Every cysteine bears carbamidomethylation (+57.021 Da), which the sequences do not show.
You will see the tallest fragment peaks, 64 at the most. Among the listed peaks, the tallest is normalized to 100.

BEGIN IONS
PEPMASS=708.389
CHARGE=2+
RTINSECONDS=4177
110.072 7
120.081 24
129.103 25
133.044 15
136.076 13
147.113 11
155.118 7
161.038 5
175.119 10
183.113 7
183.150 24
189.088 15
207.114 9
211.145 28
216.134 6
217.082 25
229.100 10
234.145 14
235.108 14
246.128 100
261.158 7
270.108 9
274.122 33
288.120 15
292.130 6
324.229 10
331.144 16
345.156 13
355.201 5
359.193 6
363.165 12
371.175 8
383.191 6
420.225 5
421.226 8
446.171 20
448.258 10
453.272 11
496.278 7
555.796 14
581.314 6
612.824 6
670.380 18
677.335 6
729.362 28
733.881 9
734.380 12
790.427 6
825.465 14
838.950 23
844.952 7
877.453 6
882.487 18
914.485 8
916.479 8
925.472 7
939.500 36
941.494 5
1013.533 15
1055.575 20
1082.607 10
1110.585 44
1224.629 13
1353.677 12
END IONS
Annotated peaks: y1-H2O = 129.10, immonium Y = 136.08, y1 = 147.11, a2 = 207.11, b2 = 235.11, y8 = 825.47, y9 = 882.49, y11 = 1082.61
Candidates:
- AYVSLGPPWAGVAK, probable, 90%
Mods: none; Calculated monoisotopic mass: 1414.7609 Da; Measured neutral mass: 1414.763 Da; Order taken from the database: A1-Y2, S4-L5, P7-A13
Probable co-eluting peptide: FGSAIPIPCLPDK, 2+, precursor 707.88. Ions: b3 = 292.13, y3 = 359.19, b4 = 363.17, y6 = 729.36, y8 = 939.50

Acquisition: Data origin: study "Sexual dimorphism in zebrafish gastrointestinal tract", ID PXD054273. The biological source of the sample is Danio rerio. Conditions of this sample: material: gastrointestinal tract. The sample was digested using trypsin. Instrument: Q Exactive HF; fragmentation: HCD.